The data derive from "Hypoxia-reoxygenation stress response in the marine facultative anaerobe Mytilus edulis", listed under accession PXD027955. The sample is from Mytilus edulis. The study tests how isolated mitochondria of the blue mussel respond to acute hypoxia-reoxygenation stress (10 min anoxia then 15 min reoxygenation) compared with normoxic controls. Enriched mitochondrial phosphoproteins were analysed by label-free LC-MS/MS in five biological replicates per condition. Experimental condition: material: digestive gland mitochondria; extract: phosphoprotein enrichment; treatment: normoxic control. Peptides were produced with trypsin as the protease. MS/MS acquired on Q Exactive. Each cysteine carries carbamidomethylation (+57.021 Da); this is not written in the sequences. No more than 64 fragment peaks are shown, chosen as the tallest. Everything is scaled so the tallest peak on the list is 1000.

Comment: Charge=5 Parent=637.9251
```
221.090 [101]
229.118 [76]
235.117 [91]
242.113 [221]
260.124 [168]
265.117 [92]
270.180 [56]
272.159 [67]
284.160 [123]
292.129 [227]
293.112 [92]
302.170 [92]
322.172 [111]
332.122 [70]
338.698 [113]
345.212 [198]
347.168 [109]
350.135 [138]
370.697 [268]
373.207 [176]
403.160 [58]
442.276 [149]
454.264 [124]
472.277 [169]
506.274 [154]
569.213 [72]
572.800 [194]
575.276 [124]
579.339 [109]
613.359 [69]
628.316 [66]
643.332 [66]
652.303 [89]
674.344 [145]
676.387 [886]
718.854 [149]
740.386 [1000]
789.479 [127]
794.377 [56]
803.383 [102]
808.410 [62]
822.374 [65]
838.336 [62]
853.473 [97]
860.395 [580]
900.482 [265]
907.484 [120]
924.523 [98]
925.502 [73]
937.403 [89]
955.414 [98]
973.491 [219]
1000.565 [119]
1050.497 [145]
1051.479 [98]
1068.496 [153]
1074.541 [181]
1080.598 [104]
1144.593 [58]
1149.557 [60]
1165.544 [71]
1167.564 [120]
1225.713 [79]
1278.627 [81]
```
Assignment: TTGIVLDSGDGVSHTVPIYEGYALPHAIM(+15.99)R (90%)
PTMs: oxidation on M29 | Formula: C141H221N37O45S | Mass error: +0.9 ppm | Measured neutral mass: 3184.589 Da
Explained peaks: 242.113 b3-H2O; 260.124 b3; 270.180 int GIV; 272.159 int TGI; 292.129 int GYA; 322.172 y5²⁺; 332.122 int YEG-H2O; 338.698 y6-CH4SO²⁺; 345.212 a4; 350.135 int YEG; 370.697 y6²⁺; 373.207 b4; 442.276 y4-CH4SO; 454.264 b5-H2O; 472.277 b5; 506.274 y4; 572.800 y10²⁺; 579.339 y5-CH4SO; 628.316 y11-H2O²⁺; 643.332 y5; 676.387 y6-CH4SO; 718.854 y12²⁺; 740.386 y6; 853.473 y7; 907.484 y8-NH3; 1080.598 y10-CH4SO; 1144.593 y10
Likely co-fragmented peptide: SLTLGEVLDGDR [z=2] - 302.170 b3; 347.168 y3; 575.276 y5; 674.344 y6; 803.383 y7; 973.491 y9; 1074.541 y10